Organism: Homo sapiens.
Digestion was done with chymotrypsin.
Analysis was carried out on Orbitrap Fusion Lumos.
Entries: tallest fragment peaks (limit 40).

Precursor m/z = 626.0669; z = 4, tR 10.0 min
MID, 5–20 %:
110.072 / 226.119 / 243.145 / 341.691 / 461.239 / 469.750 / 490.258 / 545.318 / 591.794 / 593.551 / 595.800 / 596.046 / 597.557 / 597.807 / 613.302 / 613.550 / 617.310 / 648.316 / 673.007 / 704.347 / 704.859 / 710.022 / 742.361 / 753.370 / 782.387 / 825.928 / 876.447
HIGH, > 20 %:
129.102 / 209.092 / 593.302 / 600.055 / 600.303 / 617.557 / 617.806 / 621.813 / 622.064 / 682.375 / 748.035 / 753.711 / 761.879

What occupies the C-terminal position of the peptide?
Asparagine [N].

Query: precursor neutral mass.
2500.238 Da = 4 × (m/z − 1.00728).

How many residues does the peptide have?
It has 21 residues.

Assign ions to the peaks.
precursor-17^4+ 13C (622.064), precursor-17^4+ (621.813), y19^3+ (753.711), y13^2+ (761.879), y6 (682.375), y5 (545.318), b2-17 (226.119), y20^4+ 13C (597.807), y11^2+ (648.316), y20^4+ (597.557), y8-17^2+ (461.239), y13-17^2+ (753.370), y12^2+ (704.859), y17^3+ (673.007), y15^2+ (876.447), y8^2+ (469.750), imm. H (110.072), y14^2+ (825.928), y6^2+ (341.691), b2 (243.145), b13^2+ (782.387), b8^2+ (490.258)

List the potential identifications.
NKNQHQTKNLNQDQQHGRKAN (prob. 0.99)